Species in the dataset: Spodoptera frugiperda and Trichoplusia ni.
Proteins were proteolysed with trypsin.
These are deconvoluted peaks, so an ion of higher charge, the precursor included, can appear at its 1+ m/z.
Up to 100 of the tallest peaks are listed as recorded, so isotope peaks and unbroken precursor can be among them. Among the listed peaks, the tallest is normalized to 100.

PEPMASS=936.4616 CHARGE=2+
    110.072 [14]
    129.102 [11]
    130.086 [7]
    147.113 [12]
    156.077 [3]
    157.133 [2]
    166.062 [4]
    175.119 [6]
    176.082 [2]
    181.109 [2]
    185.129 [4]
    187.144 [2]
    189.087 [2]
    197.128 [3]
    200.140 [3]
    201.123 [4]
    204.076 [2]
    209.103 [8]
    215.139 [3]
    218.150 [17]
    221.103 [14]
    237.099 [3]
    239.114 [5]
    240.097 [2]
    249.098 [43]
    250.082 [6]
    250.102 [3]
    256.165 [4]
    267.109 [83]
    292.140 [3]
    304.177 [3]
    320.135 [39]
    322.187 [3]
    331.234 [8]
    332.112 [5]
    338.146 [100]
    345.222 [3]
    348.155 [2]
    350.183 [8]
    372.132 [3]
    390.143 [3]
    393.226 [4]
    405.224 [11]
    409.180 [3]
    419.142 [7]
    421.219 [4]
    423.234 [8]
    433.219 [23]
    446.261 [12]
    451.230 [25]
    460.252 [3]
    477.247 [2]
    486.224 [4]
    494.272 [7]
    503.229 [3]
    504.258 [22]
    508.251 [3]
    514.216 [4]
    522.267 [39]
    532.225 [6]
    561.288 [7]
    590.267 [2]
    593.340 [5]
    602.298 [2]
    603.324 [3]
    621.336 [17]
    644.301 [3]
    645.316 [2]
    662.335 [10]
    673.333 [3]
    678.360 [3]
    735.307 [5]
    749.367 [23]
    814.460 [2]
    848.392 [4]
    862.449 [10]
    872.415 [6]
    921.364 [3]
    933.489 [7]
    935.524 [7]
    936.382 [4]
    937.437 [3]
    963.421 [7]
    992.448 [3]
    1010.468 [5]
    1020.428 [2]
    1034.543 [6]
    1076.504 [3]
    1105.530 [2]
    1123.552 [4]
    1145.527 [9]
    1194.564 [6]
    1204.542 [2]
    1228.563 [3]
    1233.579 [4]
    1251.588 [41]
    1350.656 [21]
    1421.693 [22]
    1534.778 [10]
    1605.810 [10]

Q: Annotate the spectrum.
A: 147.113 = y1, 218.150 = y2, 331.234 = y3, 446.261 = y4, 561.288 = y5, 662.335 = y6, 749.367 = y7, 862.449 = y8, 933.489 = y9, 1034.543 = y10, 1194.564 = y11, 1251.588 = y12, 1350.656 = y13, 1421.693 = y14, 1534.778 = y15, 1605.810 = y16, 267.109 = b2, 338.146 = b3, 451.230 = b4, 522.267 = b5, 621.336 = b6, 678.360 = b7, 1010.468 = b10, 1123.552 = b11, 129.102 = y1-H2O, 130.086 = y1-NH3, 200.140 = y2-H2O, 201.123 = y2-NH3, 1233.579 = y12-H2O, 249.098 = b2-H2O, 320.135 = b3-H2O, 433.219 = b4-H2O, 504.258 = b5-H2O, 603.324 = b6-H2O, 239.114 = a2, 423.234 = a4, 494.272 = a5, 593.340 = a6, 157.133 = int(AL-CO), 181.109 = int(HA-CO), 185.129 = int(AL), 189.087 = int(ST), 209.103 = int(HA), 256.165 = int(ALA), 322.187 = int(HAL), 332.112 = int(TDD), 390.143 = int(GC(+57.02)TA), 393.226 = int(HALA), 419.142 = int(STDD), 110.072 = immonium H, 250.102 = b2-H2O 13C

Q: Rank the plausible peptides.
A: EHALAVGC(+57.02)TALSTDDIAK 0.99

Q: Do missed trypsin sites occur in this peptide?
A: It has none.